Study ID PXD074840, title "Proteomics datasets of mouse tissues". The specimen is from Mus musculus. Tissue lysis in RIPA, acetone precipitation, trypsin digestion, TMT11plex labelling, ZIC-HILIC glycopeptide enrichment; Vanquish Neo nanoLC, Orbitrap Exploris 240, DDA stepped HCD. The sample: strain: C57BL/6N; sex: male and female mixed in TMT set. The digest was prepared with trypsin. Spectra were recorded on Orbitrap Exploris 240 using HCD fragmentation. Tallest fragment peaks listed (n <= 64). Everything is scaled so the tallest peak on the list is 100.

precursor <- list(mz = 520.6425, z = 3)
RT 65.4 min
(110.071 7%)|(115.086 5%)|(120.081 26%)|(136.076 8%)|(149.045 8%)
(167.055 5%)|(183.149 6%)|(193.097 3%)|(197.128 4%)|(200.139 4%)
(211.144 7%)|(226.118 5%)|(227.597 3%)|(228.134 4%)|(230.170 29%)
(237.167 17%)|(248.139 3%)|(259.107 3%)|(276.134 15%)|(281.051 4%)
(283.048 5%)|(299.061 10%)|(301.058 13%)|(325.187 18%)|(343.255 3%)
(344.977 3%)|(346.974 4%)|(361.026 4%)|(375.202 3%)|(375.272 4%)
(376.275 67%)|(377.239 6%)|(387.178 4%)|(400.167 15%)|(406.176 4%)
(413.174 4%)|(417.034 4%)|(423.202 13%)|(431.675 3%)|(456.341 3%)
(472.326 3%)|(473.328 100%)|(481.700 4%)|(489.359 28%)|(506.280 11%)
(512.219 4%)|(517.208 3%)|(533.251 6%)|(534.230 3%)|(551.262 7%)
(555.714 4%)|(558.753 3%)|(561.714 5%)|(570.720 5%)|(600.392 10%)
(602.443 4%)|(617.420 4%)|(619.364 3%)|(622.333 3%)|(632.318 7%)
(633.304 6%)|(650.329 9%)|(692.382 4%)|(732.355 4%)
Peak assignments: y1 +K[TMT6plex] 376.275 | y2 +P 473.328 | y2++ 237.167 | b2 +QF 276.134 | b3 +F 423.202 | b4 +Q 551.262 | b5 +V 650.329 | b2-NH3 259.107 | b3-NH3 406.176 | b4-H2O 533.251 | b4-NH3 534.230 | b5-H2O 632.318 | b5-NH3 633.304 | a2 248.139 | a5 622.333 | int(PL-CO) 183.149 | int(VP) 197.128 | int(QV-CO) 200.139 | int(PL) 211.144 | int(QV) 228.134 | int(QVP) 325.187 | int(FQV) 375.202 | imm F 120.081 | intact tag 230.170
Sequences that fit:
1. QFFQVPLNIPK[TMT6plex] (prob. 99%)
Modifications: a TMT 6/10/11-plex tag on K11
Formula: C73[13C]4H119N16[15N]O17
Monoisotopic mass: 1558.9074 Da
Backbone bonds with an ion: 6 of 10
Protein: Glutathione S-transferase kappa 1 (Gstk1, Q9DCM2)
Neutral mass: 1558.906 Da
Residues the ladder does not order: Q1-F2, P6-I9